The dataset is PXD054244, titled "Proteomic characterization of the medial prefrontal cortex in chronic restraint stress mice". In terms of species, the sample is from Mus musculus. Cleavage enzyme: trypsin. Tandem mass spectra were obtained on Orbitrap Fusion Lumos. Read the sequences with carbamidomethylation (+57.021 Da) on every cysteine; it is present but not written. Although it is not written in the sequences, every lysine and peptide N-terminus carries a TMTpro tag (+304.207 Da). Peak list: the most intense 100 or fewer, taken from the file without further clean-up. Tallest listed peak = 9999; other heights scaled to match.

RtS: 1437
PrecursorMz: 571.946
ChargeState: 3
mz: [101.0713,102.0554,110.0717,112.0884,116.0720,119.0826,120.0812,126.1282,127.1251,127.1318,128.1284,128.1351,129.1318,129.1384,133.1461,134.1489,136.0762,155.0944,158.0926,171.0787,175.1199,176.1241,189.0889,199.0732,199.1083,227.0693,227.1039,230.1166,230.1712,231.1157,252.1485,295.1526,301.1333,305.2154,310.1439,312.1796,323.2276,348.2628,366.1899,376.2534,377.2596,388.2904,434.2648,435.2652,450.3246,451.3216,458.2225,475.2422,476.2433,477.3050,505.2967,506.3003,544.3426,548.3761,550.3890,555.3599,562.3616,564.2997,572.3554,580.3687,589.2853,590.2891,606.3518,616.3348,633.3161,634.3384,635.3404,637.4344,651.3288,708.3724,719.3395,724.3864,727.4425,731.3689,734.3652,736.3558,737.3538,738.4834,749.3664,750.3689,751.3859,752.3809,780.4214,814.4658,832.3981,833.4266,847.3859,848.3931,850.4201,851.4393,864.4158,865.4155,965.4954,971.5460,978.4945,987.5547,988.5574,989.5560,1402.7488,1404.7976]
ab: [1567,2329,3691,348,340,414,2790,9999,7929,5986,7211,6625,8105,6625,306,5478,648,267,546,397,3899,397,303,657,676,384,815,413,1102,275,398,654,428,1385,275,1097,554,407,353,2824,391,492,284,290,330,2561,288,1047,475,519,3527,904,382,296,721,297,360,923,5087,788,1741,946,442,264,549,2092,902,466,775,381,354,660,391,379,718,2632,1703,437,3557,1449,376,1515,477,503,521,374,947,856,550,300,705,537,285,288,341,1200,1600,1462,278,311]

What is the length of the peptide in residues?
Number of residues: 11.

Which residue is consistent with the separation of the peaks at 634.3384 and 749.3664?
The spacing comes out at 115.0280. That corresponds to aspartate (D), residue mass 115.0269.

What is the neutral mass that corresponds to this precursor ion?
Evaluating 3 × (m/z − 1.00728) gives 1712.816 Da.

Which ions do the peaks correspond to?
101.0713: imm(Q); 102.0554: imm(E); 110.0717: imm(H); 112.0884: imm(R-NH3); 120.0812: imm(F); 126.1282: tag reporter; 127.1251: tag reporter; 127.1318: tag reporter; 128.1284: tag reporter; 128.1351: tag reporter; 129.1318: tag reporter; 129.1384: tag reporter; 133.1461: tag reporter; 134.1489: tag reporter; 136.0762: imm(Y); 158.0926: y1-NH3; 175.1199: y1; 176.1241: y1 isotope; 230.1166: int. TQ; 295.1526: y2-NH3; 301.1333: int. YH; 305.2154: cleaved tag; 312.1796: y2; 376.2534: b1; 377.2596: b1 isotope; 475.2422: y3; 476.2433: y3 isotope; 477.3050: a2; 505.2967: b2; 506.3003: b2 isotope; 589.2853: y4; 590.2891: y4 isotope; 616.3348: b3-H2O; 634.3384: b3; 635.3404: b3 isotope; 736.3558: y5; 737.3538: y5 isotope; 749.3664: b4; 750.3689: b4 isotope; 832.3981: b5-H2O; 847.3859: y6-NH3; 848.3931: y6-NH3 isotope; 850.4201: b5; 864.4158: y6; 865.4155: y6 isotope

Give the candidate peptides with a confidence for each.
AEEDTQFNYHR - 0.99

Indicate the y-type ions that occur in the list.
y1, y2, y3, y4, y5 and y6.

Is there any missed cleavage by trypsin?
No missed cleavages.